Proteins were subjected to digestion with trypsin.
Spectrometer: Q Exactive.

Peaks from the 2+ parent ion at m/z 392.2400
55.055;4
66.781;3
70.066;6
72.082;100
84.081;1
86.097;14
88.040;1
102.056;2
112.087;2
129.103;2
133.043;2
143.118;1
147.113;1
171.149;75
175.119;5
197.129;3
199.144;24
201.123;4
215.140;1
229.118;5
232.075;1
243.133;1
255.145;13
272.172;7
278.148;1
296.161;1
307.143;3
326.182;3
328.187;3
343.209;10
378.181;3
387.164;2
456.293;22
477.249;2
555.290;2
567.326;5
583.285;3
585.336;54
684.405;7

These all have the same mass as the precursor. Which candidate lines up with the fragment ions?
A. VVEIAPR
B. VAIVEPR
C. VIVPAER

A

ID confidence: very high
Explained peaks: imm(V) 72.082, a2+ 171.149, y5+ 585.336, b2+ 199.144, y4+ 456.293, imm(L/I) 86.097, y2-NH3+ 255.145, y3+ 343.209, y2+ 272.172, y6+ 684.405, imm(P) 70.066, y1+ 175.119, y5-H2O+ 567.326, internal VE 229.118, internal VE-CO 201.123, y3-NH3+ 326.182, b3+ 328.187, imm(R-NH3) 112.087, imm(E) 102.056, internal EI-CO 215.140, internal EI 243.133